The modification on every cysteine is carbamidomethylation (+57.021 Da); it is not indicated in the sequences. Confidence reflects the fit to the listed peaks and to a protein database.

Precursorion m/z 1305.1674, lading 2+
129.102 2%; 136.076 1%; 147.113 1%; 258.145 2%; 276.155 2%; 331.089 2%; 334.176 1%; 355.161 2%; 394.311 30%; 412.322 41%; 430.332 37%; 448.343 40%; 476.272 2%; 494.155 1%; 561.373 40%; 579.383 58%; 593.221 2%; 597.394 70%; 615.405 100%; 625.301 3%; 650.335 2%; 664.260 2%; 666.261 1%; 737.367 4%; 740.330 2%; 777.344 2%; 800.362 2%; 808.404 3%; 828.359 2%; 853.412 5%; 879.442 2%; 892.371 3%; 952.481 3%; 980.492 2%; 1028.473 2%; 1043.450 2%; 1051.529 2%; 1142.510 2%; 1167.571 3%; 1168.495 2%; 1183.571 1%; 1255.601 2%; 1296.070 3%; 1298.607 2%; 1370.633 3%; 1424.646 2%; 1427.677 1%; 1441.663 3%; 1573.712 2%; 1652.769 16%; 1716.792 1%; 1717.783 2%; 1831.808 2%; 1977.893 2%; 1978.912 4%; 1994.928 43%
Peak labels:
mz,ion
1994.928,y17
1652.769,y14
853.412,y7
1978.912,y17-NH3 iso1
1167.571,y10
952.481,y8
625.301,y5
1977.893,y17-NH3
276.155,y2
740.330,y6
129.102,y1-H2O
258.145,y2-H2O
1298.607,y11
147.113,y1
1183.571,y20-NH3++
Rank 1: ILLFKNLDPEQMSQVLDAMFEK, fairly confident, 90%
Mods: none | Calculated monoisotopic mass: 2608.3281 Da | Matched intensity: 16% | Backbone bonds with an ion: 10 of 21 | Protein match: cAMP-dependent protein kinase type II-beta regulatory subunit (PRKAR2B, P31323) | Species: Homo sapiens | Precursor neutral mass: 2608.320 Da | Order taken from the database: I1-K5, N6-D8, P9-Q11, S13-Q14, A18-F20

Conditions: Derived from Homo sapiens. The peptide ions were fragmented by HCD.